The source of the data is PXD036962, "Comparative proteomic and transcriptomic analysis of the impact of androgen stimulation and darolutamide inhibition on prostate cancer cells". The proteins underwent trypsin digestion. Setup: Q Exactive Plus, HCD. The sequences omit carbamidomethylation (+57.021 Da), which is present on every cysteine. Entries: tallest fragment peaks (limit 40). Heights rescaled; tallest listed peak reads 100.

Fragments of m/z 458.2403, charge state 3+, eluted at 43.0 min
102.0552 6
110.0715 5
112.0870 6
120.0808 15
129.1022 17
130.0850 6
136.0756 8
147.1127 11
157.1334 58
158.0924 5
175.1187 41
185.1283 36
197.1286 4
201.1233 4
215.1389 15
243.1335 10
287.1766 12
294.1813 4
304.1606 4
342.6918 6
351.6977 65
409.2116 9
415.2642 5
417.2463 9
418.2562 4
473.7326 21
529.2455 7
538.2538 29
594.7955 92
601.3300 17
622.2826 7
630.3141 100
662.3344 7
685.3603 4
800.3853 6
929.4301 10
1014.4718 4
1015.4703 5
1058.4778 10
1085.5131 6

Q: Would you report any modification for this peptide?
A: The answer is no.

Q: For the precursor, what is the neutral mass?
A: It is 1371.699 Da, since (m/z − 1.00728) × 3 gives that value.

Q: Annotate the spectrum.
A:
y1 +R 175.1187
y2 +E 304.1606
y3 +L 417.2463
y4²⁺ +R 287.1766
y5²⁺ +E 351.6977
y6²⁺ +D 409.2116
y7²⁺ +E 473.7326
y8²⁺ +E 538.2538
y9²⁺ +L 594.7955
y10²⁺ +A 630.3141
b2 +IA 185.1283
y1-NH3 158.0924
y5-NH3 685.3603
y5-H2O²⁺ 342.6918
y6-NH3 800.3853
y7-NH3 929.4301
y8-NH3 1058.4778
y8-H2O²⁺ 529.2455
a2 157.1334
internal LE-CO 215.1389
internal LE 243.1335
Imm-E 102.0552
Imm-R-NH3 112.0870

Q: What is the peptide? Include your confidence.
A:
1) IALEEDERLER [firm, 99%]

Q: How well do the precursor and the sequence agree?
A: With a calculated m/z of 458.2404, the error comes to -0.2 ppm.

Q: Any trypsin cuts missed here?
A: The count is 1, after R8.